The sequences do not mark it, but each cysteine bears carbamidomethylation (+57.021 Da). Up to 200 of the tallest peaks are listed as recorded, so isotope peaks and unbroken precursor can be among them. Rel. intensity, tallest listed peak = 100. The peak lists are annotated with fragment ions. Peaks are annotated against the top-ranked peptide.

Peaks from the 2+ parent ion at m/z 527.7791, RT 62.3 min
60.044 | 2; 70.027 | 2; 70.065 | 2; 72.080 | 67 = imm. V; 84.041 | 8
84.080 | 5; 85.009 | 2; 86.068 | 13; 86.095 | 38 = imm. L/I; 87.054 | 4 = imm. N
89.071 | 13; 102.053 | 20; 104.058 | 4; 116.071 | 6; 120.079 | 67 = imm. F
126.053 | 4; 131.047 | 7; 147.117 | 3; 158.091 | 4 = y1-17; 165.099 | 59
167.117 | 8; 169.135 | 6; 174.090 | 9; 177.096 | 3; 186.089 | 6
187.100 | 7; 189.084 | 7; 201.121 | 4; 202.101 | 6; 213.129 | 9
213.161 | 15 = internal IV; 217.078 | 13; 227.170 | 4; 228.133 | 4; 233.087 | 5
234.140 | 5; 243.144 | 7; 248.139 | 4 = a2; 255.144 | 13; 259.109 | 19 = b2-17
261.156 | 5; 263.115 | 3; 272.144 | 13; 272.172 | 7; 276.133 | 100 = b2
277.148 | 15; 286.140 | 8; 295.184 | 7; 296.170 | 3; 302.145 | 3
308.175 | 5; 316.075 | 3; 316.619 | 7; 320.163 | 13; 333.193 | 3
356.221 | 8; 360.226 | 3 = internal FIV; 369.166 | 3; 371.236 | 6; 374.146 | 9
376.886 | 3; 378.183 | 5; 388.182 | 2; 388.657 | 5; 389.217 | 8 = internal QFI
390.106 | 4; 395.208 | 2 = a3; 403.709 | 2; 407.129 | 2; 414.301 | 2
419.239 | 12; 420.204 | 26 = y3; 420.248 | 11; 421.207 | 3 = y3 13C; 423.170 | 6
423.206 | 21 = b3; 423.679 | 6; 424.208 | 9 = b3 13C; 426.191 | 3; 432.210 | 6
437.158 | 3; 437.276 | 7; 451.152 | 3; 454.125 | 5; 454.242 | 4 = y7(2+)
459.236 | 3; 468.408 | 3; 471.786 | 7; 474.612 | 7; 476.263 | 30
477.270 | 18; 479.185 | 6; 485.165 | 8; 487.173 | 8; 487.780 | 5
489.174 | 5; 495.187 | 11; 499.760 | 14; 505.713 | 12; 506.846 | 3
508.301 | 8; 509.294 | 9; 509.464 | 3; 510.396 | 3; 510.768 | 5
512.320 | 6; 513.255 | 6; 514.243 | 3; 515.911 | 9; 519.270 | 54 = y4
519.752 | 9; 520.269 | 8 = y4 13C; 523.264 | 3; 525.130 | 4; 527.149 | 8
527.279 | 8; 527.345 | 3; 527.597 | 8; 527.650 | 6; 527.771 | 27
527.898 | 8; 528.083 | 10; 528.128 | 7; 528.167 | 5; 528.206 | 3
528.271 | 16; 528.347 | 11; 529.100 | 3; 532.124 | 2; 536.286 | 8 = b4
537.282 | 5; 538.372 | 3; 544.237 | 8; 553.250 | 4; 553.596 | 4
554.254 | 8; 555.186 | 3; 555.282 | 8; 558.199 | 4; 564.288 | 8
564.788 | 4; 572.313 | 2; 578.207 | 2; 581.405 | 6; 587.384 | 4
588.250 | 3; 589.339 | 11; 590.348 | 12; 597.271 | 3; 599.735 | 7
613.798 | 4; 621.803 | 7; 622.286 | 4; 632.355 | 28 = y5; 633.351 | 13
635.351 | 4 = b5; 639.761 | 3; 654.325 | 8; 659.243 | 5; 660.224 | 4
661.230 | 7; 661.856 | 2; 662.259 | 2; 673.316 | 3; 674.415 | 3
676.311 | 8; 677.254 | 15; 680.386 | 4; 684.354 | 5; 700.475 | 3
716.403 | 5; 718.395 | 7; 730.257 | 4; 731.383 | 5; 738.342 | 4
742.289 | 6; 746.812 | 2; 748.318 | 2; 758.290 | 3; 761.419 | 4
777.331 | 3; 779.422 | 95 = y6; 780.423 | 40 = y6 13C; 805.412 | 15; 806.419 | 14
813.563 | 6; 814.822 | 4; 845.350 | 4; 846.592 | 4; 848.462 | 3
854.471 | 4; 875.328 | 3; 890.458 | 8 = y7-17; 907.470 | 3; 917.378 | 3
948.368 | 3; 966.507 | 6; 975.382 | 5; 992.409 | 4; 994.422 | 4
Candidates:
1) FQFIVMNR	90%
Mods: none
Chemical formula: C49H75N13O11S
Monoisotopic mass: 1053.5430 Da
Intensity explained: 36%
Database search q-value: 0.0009
From protein: mRNA-decapping enzyme-like protein (L484_019175, W9R4Y7)
Protein positions: 73-80
Neutral mass: 1053.544 Da
Order not shown by the fragments: M6-R8

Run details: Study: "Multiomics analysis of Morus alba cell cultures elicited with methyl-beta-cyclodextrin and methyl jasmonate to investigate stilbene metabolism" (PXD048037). The sample comes from Morus alba. Conditions of this sample: material: suspension culture cells; extract: total protein, phenol extraction, tryptic digest. Protease used: trypsin. Recorded with CID fragmentation (instrument: 6550 iFunnel Q-TOF LC/MS).